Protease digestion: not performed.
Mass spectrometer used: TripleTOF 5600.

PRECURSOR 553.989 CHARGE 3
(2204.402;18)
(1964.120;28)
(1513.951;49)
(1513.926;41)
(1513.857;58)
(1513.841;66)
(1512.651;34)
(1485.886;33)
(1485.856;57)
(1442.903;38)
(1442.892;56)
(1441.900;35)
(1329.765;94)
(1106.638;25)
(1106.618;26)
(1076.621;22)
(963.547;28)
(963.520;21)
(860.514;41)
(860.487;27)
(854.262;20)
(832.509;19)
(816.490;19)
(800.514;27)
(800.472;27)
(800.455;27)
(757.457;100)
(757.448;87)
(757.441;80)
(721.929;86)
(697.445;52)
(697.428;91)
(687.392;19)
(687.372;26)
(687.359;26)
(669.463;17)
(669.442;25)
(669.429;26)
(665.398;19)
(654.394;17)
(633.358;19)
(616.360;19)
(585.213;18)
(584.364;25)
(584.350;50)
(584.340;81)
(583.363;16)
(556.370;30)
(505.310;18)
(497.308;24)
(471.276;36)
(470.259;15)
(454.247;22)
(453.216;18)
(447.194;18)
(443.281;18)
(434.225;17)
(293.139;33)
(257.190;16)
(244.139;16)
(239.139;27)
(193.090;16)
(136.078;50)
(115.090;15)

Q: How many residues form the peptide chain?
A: Its length is 15 residues.

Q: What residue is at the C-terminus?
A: The residue is glycine (G).

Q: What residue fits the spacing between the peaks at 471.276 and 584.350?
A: Spacing 113.074 -> leucine or isoleucine (L/I), residue mass 113.084.

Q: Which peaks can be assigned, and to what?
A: 616.360 [y6] | 687.372 [y7 +A] | 800.455 [y8 +L] | 963.520 [y9 +Y] | 1076.621 [y10 +I] | 244.139 [b2 +SR] | 471.276 [b4 +QV] | 584.350 [b5 +L] | 697.428 [b6 +I] | 860.487 [b7 +Y] | 1329.765 [b11] | 665.398 [b11++] | 1442.892 [b12 +L] | 721.929 [b12++] | 1513.857 [b13 +A] | 757.448 [b13++] | 454.247 [b4-NH3] | 669.442 [a6] | 832.509 [a7] | 1485.886 [a13] | 136.078 [imm. Y]

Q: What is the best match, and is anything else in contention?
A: {"SRQVLIYLARELAAG": 0.99}

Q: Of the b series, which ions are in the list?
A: b2, b4, b5, b6, b7, b11, b12 and b13.

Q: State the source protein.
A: Carboxypeptidase D (CPD, O75976), residues 145 to 159.